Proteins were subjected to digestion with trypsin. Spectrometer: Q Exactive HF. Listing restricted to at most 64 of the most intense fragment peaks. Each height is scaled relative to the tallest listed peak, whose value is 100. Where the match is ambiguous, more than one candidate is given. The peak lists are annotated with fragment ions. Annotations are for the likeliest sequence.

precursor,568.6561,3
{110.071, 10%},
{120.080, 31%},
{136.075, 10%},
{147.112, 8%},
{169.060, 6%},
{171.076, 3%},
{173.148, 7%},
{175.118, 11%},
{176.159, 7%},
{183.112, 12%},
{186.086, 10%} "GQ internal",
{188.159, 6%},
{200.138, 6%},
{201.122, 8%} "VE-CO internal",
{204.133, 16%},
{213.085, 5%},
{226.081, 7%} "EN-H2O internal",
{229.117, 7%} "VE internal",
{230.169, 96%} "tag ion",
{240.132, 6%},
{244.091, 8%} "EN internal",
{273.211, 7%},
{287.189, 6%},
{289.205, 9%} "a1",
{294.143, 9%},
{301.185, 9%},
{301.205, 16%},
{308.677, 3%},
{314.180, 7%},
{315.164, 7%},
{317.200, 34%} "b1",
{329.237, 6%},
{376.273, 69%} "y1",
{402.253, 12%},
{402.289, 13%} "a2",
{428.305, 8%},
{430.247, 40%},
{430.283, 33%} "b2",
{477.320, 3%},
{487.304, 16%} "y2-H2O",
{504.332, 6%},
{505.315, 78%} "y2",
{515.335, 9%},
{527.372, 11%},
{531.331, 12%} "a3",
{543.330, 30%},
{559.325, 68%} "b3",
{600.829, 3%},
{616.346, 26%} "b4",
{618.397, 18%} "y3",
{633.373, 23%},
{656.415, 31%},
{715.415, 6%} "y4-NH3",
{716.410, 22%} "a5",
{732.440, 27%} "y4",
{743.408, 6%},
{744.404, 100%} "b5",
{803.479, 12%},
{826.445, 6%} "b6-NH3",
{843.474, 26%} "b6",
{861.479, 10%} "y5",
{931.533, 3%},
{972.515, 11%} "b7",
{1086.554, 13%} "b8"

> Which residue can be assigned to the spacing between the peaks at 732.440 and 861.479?
The residue mass of glutamate (E) is 129.043, which matches the gap of 129.039.

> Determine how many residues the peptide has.
The peptide is 11 residues long.

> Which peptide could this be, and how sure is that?
  [TMT6plex]-SLEGQVENLQ[Deamidated]K[TMT6plex] (confidence 99%)